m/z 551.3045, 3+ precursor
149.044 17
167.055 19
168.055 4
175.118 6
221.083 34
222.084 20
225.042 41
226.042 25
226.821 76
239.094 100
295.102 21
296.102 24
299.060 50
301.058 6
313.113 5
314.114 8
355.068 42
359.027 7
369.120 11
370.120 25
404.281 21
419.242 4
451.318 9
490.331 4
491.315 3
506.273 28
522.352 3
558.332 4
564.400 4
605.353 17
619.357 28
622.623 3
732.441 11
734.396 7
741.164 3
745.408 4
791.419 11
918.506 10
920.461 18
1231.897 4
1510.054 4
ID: [TMTpro]-VSNEGELIAM[Oxidation]IR - tentative or [TMTpro]-VSNEGELISMIR - doubtful
More than one sequence is compatible with the scan.
Precursor neutral mass: 1650.892 Da
Fragment assignments, taking the likeliest candidate: 175.12 y1 | 404.28 b1 | 491.32 b2 | 506.27 y4 | 605.35 b3 | 619.36 y5 | 732.44 y6 | 734.40 b4 | 791.42 b5 | 918.51 y8 | 920.46 b6

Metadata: The digestion used trypsin. Instrument for these spectra: Orbitrap Fusion Lumos.